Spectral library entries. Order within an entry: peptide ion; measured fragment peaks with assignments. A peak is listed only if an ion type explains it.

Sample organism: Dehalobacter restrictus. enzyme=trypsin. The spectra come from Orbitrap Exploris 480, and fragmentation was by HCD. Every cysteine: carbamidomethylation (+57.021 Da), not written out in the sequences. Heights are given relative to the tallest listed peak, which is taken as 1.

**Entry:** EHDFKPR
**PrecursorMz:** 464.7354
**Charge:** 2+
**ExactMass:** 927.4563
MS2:
#1 [110.071,0.28] "immonium H"
#2 [112.087,0.03] "immonium R-NH3"
#3 [120.081,0.01] "immonium F"
#4 [157.108,0.02] "y1-H2O"
#5 [158.092,0.02] "y1-NH3"
#6 [175.119,0.20] "y1"
#7 [239.114,0.07] "a2"
#8 [249.098,0.47] "b2-H2O"
#9 [253.093,0.08] "int. HD"
#10 [255.145,0.08] "y2-NH3"
#11 [267.109,0.30] "b2"
#12 [272.172,0.34] "y2"
#13 [274.172,0.01] "y4^2"
#14 [276.171,0.01] "int. FK"
#15 [331.684,0.01] "y5^2"
#16 [364.125,0.34] "b3-H2O"
#17 [382.135,0.09] "b3"
#18 [383.239,0.02] "y3-NH3"
#19 [391.208,0.03] "y6-H2O^2"
#20 [391.704,0.02] "y6-NH3^2"
#21 [400.214,0.43] "y6^2"
#22 [400.266,0.19] "y3"
#23 [455.730,0.36] "prec-H2O^2"
#24 [511.194,0.05] "b4-H2O"
#25 [530.308,0.05] "y4-NH3"
#26 [547.335,0.63] "y4"
#27 [639.288,0.01] "b5-H2O"
#28 [644.349,0.03] "y5-H2O"
#29 [645.335,0.08] "y5-NH3"
#30 [662.361,1.00] "y5"
#31 [799.424,0.02] "y6"
Chance of being right: 99%

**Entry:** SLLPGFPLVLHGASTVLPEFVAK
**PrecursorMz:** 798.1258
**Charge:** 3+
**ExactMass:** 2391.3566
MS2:
#1 [110.071,0.16] "immonium H"
#2 [120.081,0.58] "immonium F"
#3 [129.102,0.21] "y1-H2O"
#4 [130.086,0.14] "y1-NH3"
#5 [147.113,0.25] "y1"
#6 [173.129,0.97] "a2"
#7 [183.113,0.09] "b2-H2O"
#8 [201.123,1.00] "b2"
#9 [218.150,0.19] "y2"
#10 [268.165,0.29] "int. LPG"
#11 [302.152,0.23] "int. PGF"
#12 [310.214,0.11] "int. PLV"
#13 [314.208,0.16] "b3"
#14 [374.171,0.20] "int. PEF"
#15 [473.240,0.17] "int. PEFV"
#16 [512.287,0.14] "int. PGFPL"
#17 [544.278,0.10] "int. PEFVA"
#18 [560.355,0.09] "int. PLVLH"
#19 [611.354,0.21] "int. PGFPLV"
#20 [678.370,0.12] "y13^2"
#21 [690.382,0.71] "y6"
#22 [693.725,0.13] "y20^3"
#23 [803.466,0.13] "y7"
#24 [885.505,0.35] "y8-NH3"
#25 [889.513,0.36] "y17^2"
#26 [991.561,0.15] "y19^2"
#27 [1040.089,0.42] "y20^2"
#28 [1090.616,0.10] "y10"
#29 [1218.676,0.39] "y12"
#30 [1355.723,0.25] "y13"
#31 [1389.787,0.26] "b14"
#32 [1468.819,0.11] "y14"
Chance of being right: 99%